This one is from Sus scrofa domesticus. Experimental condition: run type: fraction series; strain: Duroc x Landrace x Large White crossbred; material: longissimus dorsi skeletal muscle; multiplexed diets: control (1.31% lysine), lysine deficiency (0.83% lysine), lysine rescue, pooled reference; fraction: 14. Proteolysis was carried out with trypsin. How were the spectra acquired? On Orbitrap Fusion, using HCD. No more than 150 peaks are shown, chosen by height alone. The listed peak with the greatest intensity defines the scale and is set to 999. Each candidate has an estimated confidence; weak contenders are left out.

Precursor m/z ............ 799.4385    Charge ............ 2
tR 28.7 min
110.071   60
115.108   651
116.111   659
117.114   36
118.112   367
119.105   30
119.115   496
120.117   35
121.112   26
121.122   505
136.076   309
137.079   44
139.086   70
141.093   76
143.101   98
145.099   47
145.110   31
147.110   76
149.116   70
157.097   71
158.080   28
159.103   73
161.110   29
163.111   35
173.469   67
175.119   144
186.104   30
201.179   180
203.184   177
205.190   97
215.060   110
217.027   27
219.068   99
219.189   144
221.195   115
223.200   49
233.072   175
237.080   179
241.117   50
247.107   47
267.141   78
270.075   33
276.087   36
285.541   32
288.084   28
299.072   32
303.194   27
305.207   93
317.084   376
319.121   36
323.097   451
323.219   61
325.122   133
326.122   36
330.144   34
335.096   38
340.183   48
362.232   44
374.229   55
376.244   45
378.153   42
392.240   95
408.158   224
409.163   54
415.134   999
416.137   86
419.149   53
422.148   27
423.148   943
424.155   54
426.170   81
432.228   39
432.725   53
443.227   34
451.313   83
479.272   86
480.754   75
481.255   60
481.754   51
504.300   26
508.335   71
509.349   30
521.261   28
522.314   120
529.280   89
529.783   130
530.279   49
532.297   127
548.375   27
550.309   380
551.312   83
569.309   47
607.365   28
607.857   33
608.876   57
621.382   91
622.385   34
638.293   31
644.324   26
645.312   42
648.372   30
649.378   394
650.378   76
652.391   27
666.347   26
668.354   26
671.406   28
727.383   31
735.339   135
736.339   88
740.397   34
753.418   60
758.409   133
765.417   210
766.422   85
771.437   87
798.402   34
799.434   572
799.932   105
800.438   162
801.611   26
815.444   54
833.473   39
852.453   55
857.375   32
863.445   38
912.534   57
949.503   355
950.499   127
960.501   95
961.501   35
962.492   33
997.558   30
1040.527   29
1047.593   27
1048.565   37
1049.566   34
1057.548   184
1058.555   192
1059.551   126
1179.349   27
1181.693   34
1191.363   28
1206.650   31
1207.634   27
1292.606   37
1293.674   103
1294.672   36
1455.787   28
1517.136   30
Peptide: [iTRAQ8plex]-SSAVPSPC[Carbamidomethyl]GK[iTRAQ8plex]
Assignment confidence: 99%
Chemical formula: C54[13C]14H116N18[15N]2O21S; Mass error: -8.2 ppm; Bond coverage: 9 of 9; Protein: Very long-chain specific acyl-CoA dehydrogenase, mitochondrial (ACADVL, A0A0B8RTA8); Protein positions: 227-236; Protein's organism: Sus scrofa; Precursor neutral mass: 1596.862 Da
Peak annotations:
- 115.108: reporter ion
- 116.111: reporter ion
- 117.114: reporter ion
- 118.112: reporter ion
- 119.105: reporter ion
- 119.115: reporter ion
- 120.117: reporter ion
- 121.112: reporter ion
- 121.122: reporter ion
- 305.207: tag ion
- 392.240: b1
- 451.313: y1
- 479.272: b2
- 508.335: y2
- 522.314: a3
- 532.297: b3-18
- 550.309: b3
- 551.312: b3 isotope
- 621.382: a4
- 622.385: a4 isotope
- 649.378: b4
- 650.378: b4 isotope
- 668.354: y3
- 765.417: y4
- 766.422: y4 isotope
- 799.434: prec^2+
- 799.932: prec^2+ isotope
- 800.438: prec^2+ 2nd isotope
- 815.444: b6-18
- 833.473: b6
- 852.453: y5
- 949.503: y6
- 950.499: y6 isotope
- 1048.565: y7
- 1049.566: y7 isotope
- 1206.650: y9